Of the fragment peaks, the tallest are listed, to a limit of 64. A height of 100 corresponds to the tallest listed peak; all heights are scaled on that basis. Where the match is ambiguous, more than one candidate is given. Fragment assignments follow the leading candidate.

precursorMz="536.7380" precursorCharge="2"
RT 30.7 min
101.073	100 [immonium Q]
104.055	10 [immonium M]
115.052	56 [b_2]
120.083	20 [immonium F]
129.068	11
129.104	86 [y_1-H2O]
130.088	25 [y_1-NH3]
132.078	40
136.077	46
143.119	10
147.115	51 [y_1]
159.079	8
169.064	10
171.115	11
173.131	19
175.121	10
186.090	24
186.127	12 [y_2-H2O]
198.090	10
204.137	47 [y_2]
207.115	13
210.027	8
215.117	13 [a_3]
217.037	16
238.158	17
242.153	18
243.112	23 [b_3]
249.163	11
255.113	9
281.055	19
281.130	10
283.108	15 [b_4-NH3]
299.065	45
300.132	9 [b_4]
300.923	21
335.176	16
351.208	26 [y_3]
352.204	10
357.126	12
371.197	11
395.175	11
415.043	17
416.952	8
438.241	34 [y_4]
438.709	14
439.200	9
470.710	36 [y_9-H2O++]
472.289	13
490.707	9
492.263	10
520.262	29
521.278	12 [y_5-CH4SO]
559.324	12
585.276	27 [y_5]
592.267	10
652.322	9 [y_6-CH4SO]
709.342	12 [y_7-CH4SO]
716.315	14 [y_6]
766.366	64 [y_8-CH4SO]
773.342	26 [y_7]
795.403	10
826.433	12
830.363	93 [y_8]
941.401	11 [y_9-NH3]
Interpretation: GGQGGMM[Oxidation]SFGK
Assignment confidence: 98%
Modified residues: oxidation on M7 | Calculated mass: 1071.4478 Da | Mass error: +12.8 ppm | Explained intensity: 58% | Bonds covered: 9 of 10 | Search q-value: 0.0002 | Precursor neutral mass: 1071.461 Da | Order not fixed by the main ion series: none

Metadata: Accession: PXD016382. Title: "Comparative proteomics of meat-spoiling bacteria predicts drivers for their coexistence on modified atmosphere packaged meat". Digestion was done with trypsin. Recorded with HCD fragmentation (instrument: Q Exactive HF-X).